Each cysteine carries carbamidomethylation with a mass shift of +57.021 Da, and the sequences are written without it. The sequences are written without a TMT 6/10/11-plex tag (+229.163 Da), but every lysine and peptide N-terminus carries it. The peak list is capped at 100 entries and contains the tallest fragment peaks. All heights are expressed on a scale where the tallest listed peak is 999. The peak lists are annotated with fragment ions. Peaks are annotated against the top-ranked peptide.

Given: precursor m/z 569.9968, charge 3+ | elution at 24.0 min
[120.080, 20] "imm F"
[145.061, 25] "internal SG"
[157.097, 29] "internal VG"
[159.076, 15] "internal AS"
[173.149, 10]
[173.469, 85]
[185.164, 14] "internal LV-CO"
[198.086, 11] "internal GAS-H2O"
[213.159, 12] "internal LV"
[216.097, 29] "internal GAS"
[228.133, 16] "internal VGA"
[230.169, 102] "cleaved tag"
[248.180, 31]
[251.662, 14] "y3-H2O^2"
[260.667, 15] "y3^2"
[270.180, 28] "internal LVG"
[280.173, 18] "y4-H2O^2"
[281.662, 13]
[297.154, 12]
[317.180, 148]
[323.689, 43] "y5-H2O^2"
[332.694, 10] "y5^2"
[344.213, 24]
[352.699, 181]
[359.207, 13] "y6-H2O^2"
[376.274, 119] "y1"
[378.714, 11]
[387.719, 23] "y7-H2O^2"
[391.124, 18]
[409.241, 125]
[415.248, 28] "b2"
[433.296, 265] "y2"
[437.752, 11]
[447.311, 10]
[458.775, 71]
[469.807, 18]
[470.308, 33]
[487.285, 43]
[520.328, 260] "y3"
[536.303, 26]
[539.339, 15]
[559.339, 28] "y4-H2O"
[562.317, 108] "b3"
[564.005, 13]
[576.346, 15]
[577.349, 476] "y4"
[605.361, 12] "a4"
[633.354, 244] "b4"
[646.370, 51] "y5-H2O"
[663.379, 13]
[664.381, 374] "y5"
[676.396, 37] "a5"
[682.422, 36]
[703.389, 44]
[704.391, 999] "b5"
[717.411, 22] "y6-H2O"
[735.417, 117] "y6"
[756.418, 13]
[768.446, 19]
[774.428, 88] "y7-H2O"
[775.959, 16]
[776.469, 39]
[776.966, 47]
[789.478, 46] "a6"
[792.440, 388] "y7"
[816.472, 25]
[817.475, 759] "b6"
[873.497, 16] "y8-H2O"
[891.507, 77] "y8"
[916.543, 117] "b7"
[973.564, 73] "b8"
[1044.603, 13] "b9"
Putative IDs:
1. GQFAALVGASGSGK (very high)
Modifications: only the fixed ones | Monoisotopic mass: 1706.9721 Da | Error: -2.1 ppm | Bond coverage: 12 of 13 | Neutral mass: 1706.969 Da | Order taken from the database: G1-Q2

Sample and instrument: Sample organism: Thermochaetoides thermophila. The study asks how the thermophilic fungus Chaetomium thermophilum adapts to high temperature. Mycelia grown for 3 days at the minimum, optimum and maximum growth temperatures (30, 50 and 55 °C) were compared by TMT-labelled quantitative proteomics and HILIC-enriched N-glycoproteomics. The sample: strain: CGMCC 3.17990; material: mycelium; medium: CCM medium; time: 3 days growth; temperature: 30, 50 and 55 °C mixed in one TMT set; fraction: 8. Enzymatic digestion was performed using trypsin. The peptide ions were fragmented by HCD; the mass spectrometer was Q Exactive Plus.